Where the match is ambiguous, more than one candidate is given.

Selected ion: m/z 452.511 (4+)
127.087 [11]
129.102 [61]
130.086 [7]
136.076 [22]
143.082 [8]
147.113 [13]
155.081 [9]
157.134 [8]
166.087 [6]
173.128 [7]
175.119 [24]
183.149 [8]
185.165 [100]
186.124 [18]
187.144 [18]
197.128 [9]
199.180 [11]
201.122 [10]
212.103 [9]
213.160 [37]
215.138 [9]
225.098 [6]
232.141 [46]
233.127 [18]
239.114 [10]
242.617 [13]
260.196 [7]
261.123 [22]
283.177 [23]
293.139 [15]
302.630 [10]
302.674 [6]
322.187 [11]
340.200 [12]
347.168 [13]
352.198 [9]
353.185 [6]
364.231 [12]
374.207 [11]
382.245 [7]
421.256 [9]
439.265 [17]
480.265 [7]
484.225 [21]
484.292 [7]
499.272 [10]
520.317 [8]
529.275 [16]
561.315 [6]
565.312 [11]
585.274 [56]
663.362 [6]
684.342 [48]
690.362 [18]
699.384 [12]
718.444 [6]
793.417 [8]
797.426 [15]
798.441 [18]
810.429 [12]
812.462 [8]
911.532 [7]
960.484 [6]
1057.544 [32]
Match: VLVGPGKVPYIVTHDGR - 99%
Formula: C83H135N23O22
Monoisotopic mass: 1806.0152 Da
Explained intensity: 65%
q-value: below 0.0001
Observed mass: 1806.015 Da
What each peak is:
m/z 175.119: y1
m/z 232.141: y2
m/z 347.168: y3
m/z 484.225: y4
m/z 242.617: y4(2+)
m/z 585.274: y5
m/z 293.139: y5(2+)
m/z 684.342: y6
m/z 797.426: y7
m/z 960.484: y8
m/z 1057.544: y9
m/z 529.275: y9(2+)
m/z 353.185: y9(3+)
m/z 480.265: y13(3+)
m/z 499.272: y14(3+)
m/z 213.160: b2
m/z 185.165: a2
m/z 127.087: int(GP-CO)
m/z 155.081: int(GP)
m/z 173.128: int(VT-CO)
m/z 186.124: int(GK)
m/z 197.128: int(VP)
m/z 201.122: int(VT)
m/z 212.103: int(GPG)
m/z 233.127: int(PY-CO)
m/z 239.114: int(TH)
m/z 261.123: int(PY)
m/z 283.177: int(PGK)
m/z 340.200: int(GPGK)
m/z 374.207: int(PYI)
m/z 382.245: int(PGKV)
m/z 136.076: Imm-Y

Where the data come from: The origin of the sample is Echinococcus multilocularis. The proteins had been digested by trypsin. Fragmentation was done with HCD.